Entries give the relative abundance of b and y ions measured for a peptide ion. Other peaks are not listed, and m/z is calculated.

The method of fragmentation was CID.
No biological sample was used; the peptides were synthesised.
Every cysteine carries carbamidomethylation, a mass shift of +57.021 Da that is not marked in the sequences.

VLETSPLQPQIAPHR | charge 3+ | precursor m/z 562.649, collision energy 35
213.160 8 b2
342.202 4 b3
409.735 22 y7++
443.250 4 b4
473.764 2 y8++
480.268 6 y4
530.282 14 b5
578.833 31 y10++
593.352 2 y5
622.349 14 y11++
672.873 31 y12++
737.394 100 y13++
793.936 6 y14++
818.463 8 y7
868.477 4 b8

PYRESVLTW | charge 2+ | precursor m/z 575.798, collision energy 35
205.097 37 y1
306.145 61 y2
366.687 2 b6++
417.224 14 b3
419.229 9 y3
423.229 13 b7++
445.740 4 y7++
473.753 40 b8++
518.297 5 y4
546.267 6 b4
605.329 1 y5
633.299 7 b5
732.367 37 b6
734.372 3 y6
845.452 100 b7
890.473 4 y7
946.499 73 b8

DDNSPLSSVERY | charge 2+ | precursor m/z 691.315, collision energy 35
231.061 2 b2
338.182 18 y2
345.104 4 b3
432.136 32 b4
467.225 26 y3
475.751 9 y8++
519.267 3 y9++
529.189 2 b5
566.293 16 y4
576.288 10 y10++
600.778 48 b11++
633.802 3 y11++
642.273 12 b6
653.325 32 y5
729.305 5 b7
740.357 40 y6
816.337 4 b8
853.441 6 y7
915.405 6 b9
950.494 100 y8
1037.526 14 y9
1044.448 10 b10
1151.569 2 y10
1200.549 4 b11

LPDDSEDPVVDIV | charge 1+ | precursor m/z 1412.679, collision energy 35
441.198 6 b4
528.230 4 b5
544.334 8 y5
641.387 40 y6
657.273 9 b6
756.414 6 y7
772.300 77 b7
869.352 4 b8
885.456 3 y8
968.421 37 b9
972.488 6 y9
1067.489 57 b10
1182.516 100 b11
1202.542 1 y11
1295.600 96 b12
1299.595 5 y12

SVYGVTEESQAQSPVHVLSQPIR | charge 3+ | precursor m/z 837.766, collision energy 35
350.171 3 b3
385.256 4 y3
407.193 5 b4
475.283 5 y8++
506.261 9 b5
513.314 1 y4
524.817 1 y9++
573.343 22 y10++
600.346 11 y5
607.309 5 b6
616.859 53 y11++
680.888 14 y12++
713.430 5 y6
716.407 22 y13++
736.351 8 b7
780.436 13 y14++
812.499 8 y7
823.952 29 y15++
865.394 6 b8
888.474 30 y16++
899.934 1 b17++
949.558 3 y8
952.426 13 b9
956.476 3 b18++
999.992 1 b19++
1003.519 100 y18++
1048.626 1 y9
1053.053 3 y19++
1064.021 6 b20++
1080.484 5 b10
1081.564 34 y20++
1112.548 3 b21++
1145.679 1 y10
1151.521 11 b11
1163.095 34 y21++
1279.580 11 b12
1366.612 3 b13

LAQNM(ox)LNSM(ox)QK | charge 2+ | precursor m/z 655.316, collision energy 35
275.171 5 y2
313.187 6 b3
422.207 11 y3
427.230 3 b4
442.204 1 y7++
499.226 2 y8++
509.239 31 y4
563.255 66 y9++
574.265 11 b5
598.774 19 y10++
623.282 100 y5
687.349 6 b6
736.366 22 y6
801.392 8 b7
883.401 10 y7
888.424 3 b8
997.444 26 y8
1035.460 3 b9
1125.503 2 y9
1163.518 5 b10

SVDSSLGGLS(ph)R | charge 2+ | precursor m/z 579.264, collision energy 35
175.119 4 y1
187.108 9 b2
285.126 2 y5++
302.135 10 b3
341.668 1 y6++
342.117 6 y2
385.184 3 y7++
389.167 6 b4
428.700 5 y8++
455.201 5 y3
476.199 11 b5
486.213 16 y9++
512.223 25 y4
535.748 12 y10++
569.244 100 y5
589.283 5 b6
646.304 9 b7
682.328 15 y6
703.326 5 b8
769.360 10 y7
816.410 8 b9
856.392 13 y8
971.419 30 y9
983.408 4 b10

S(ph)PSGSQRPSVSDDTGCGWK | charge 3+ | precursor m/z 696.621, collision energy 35
265.058 15 b2
304.136 3 y5++
333.192 3 y2
352.090 5 b3
354.660 1 y6++
390.214 4 y3
409.112 3 b4
439.182 1 b8++
469.687 4 y8++
496.144 4 b5
513.203 6 y9++
532.232 12 b10++
550.244 8 y4
562.737 3 y10++
575.748 9 b11++
606.253 3 y11++
607.266 10 y5
624.203 12 b6
633.262 15 b12++
654.780 44 y12++
708.313 14 y6
732.830 16 y13++
741.299 4 b14++
780.304 16 b7
796.860 25 y14++
823.340 12 y7
840.376 12 y15++
849.825 3 b16++
868.886 100 y16++
878.336 1 b17++
912.402 43 y17++
938.367 9 y8
960.929 3 y18++
964.388 3 b9
971.375 4 b18++
1025.399 18 y9
1063.457 3 b10
1124.468 1 y10
1308.552 3 y12